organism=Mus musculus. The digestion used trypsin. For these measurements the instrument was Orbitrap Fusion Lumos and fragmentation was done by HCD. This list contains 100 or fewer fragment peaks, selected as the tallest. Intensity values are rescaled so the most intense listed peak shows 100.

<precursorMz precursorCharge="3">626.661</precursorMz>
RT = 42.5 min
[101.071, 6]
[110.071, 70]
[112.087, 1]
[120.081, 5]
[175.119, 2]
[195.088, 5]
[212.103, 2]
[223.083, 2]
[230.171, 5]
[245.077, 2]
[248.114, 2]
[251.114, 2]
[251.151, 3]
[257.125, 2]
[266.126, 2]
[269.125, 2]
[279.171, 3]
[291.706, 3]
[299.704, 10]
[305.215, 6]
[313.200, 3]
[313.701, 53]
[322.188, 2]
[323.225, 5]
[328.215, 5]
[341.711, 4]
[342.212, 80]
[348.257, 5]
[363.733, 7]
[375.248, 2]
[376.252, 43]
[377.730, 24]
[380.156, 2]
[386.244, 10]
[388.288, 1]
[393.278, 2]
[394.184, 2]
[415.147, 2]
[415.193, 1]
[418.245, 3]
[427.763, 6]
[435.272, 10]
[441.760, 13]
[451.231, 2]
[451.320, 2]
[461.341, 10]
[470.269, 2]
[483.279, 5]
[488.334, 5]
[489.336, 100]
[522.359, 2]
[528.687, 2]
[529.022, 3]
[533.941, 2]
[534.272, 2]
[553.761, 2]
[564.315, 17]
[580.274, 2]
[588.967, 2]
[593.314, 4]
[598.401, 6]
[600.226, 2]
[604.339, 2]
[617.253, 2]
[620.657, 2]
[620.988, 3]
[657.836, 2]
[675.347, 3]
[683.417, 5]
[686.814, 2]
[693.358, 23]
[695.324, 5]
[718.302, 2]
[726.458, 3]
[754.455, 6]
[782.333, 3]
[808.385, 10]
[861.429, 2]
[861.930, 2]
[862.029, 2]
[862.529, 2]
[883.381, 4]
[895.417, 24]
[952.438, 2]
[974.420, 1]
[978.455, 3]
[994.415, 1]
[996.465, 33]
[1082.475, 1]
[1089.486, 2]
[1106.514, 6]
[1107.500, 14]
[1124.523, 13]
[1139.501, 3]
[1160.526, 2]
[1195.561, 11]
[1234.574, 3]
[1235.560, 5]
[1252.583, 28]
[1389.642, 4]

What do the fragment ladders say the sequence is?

Precursor at m/z 626.661 and 3+, hence neutral mass 1876.961 Da.

Series: y; read from: C-terminus; start: water plus a proton (19.018):
y2 279.171: +260.153 = a gap consistent with F + L/I
y3 435.272: +156.101 = R
y4 564.315: +129.043 = E
y5 693.358: +129.043 = E
y6 808.385: +115.027 = D
y7 895.417: +87.032 = S
y8 996.465: +101.048 = T
y9 1124.523: +128.058 = Q
y10 1195.561: +71.038 = A
y11 1252.583: +57.022 = G
y12 1389.642: +137.059 = H
The whole peptide (MH+) lies 488.33 above the last y ion, matching a gap consistent with A + L/I, after taking off the terminal +304.21

b ions read from the N-terminal end; the starting point is a proton (1.007):
b1 376.252: +375.245 = A with the terminal +304.21
b2 489.336: +113.084 = L/I
b4 683.417: +194.081 = a gap consistent with G + H
b5 754.455: +71.038 = A

From these steps alone: [+304.2071]-ALHGAQTSDEER[260.153 Da]. Leu and Ile weigh the same, so both are written L.

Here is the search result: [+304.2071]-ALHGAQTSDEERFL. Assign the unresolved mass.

FL accounts for the 260.153 gap (calc. 260.152).
The peptide's calculated mass is 1876.960 Da.

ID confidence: 99%
Fragment ions: immonium Q at 101.071 | immonium H at 110.071 | immonium R-NH3 at 112.087 | immonium F at 120.081 | int(HG) at 195.088 | int(DE) at 245.077 | int(LH) at 251.151 | int(GAQ) at 257.125 | int(HGA) at 266.126 | y2 at 279.171 | cleaved tag at 305.215 | b3²⁺ at 313.701 | b4²⁺ at 342.212 | a1 at 348.257 | b1 at 376.252 | b5²⁺ at 377.730 | int(HGAQ) at 394.184 | int(EER) at 415.193 | y3-NH3 at 418.245 | y3 at 435.272 | b6²⁺ at 441.760 | a2 at 461.341 | b7-H2O²⁺ at 483.279 | b2 at 489.336 | y9-H2O²⁺ at 553.761 | y4 at 564.315 | b9²⁺ at 593.314 | a3 at 598.401 | precursor-H2O³⁺ at 620.657 | precursor-NH3³⁺ at 620.988 | b10²⁺ at 657.836 | y5-H2O at 675.347 | b4 at 683.417 | y12-NH3²⁺ at 686.814 | y5 at 693.358 | y12²⁺ at 695.324 | a5 at 726.458 | b5 at 754.455 | y6 at 808.385 | y7 at 895.417 | y8-H2O at 978.455 | y8 at 996.465 | y9-H2O at 1106.514 | y9-NH3 at 1107.500 | y9 at 1124.523 | y10 at 1195.561 | y11-H2O at 1234.574 | y11-NH3 at 1235.560 | y11 at 1252.583 | y12 at 1389.642